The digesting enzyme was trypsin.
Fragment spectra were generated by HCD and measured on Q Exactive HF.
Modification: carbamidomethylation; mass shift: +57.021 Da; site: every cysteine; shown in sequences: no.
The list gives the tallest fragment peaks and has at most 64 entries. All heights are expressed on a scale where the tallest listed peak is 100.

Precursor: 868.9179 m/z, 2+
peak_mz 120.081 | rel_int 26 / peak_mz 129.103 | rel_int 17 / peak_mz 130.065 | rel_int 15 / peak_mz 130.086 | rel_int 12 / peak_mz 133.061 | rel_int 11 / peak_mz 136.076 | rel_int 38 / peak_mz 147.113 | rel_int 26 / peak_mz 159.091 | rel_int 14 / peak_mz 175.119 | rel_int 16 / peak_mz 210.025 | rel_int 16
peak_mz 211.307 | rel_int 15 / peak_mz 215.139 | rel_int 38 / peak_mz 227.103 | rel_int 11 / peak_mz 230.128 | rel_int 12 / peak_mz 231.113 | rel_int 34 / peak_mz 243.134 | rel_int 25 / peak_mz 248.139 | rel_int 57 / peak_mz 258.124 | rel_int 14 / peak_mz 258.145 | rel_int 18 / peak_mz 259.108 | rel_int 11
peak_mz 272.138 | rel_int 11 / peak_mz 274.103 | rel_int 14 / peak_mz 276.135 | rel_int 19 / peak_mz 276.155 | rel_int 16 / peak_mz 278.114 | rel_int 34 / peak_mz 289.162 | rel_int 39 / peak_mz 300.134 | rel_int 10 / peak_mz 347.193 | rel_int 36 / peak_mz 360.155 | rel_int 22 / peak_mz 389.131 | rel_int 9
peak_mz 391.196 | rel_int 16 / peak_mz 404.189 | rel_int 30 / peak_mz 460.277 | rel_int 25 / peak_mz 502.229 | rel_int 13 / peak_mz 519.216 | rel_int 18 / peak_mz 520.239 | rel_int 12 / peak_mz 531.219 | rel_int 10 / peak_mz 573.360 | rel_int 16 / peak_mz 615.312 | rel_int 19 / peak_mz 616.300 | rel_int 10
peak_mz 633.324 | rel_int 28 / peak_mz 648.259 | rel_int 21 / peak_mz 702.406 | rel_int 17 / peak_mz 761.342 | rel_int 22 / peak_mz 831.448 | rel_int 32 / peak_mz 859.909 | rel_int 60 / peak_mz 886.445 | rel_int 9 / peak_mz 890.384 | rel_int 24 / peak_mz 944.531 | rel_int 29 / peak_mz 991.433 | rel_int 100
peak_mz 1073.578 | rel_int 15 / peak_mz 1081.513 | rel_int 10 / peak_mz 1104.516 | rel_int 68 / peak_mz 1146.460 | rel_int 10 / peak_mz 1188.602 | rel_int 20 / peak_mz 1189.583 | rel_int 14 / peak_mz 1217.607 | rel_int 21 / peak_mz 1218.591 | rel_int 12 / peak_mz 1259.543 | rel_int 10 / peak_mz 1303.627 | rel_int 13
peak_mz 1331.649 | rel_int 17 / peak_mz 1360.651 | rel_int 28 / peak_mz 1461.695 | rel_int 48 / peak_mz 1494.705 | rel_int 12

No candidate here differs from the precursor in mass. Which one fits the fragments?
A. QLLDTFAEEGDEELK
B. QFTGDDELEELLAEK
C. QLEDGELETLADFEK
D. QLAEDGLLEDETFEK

B, i.e. QFTGDDELEELLAEK. The b and y ions that match come to 2 for A, 13 for B, 3 for C and 3 for D.

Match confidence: 99%
Explained peaks: 859.909 is prec-H2O++, 248.139 is a2, 215.139 is int(EL-CO), 347.193 is y3, 831.448 is y7, 944.531 is y8, 1360.651 is y12, 120.081 is immonium F, 147.113 is y1, 460.277 is y4, 243.134 is int(EL), 360.155 is b3-NH3, 1188.602 is y10, 276.135 is b2, 258.145 is y2-H2O, 702.406 is y6, 129.103 is y1-H2O, 276.155 is y2, 573.360 is y5, 1073.578 is y9, 274.103 is int(TGD), 258.124 is b2-H2O, 1303.627 is y11, 130.086 is y1-NH3, 259.108 is b2-NH3, 1146.460 is b10-H2O, 1259.543 is b11-H2O, 531.219 is b5-H2O, 389.131 is int(TGDD)